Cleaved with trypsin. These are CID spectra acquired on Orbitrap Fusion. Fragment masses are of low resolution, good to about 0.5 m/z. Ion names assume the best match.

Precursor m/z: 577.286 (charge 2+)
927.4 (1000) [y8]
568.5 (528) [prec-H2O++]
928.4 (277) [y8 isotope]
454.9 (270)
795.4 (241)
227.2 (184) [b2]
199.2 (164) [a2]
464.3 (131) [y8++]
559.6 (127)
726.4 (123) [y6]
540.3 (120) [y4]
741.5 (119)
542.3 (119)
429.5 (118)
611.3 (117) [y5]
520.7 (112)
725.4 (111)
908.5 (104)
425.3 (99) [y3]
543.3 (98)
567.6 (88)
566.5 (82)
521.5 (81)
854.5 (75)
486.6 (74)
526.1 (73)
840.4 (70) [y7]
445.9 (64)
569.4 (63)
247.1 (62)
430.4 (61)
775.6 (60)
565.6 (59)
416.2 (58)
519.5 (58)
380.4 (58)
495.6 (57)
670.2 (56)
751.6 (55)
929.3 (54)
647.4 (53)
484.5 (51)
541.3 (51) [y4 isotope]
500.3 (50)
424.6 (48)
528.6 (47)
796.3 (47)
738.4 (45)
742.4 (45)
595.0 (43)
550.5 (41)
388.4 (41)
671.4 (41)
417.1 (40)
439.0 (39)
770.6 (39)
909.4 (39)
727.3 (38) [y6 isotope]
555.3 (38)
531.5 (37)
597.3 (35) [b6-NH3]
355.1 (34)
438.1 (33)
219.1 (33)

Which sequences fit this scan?
LISNDADSYR
P(correct): 0.99
Alternatives: n/a

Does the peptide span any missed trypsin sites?
No missed sites.

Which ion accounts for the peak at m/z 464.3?
That's y8++ at m/z 464.3, in other words the last 8 residues (SNDADSYR), charge 2+.

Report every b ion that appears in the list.
b2.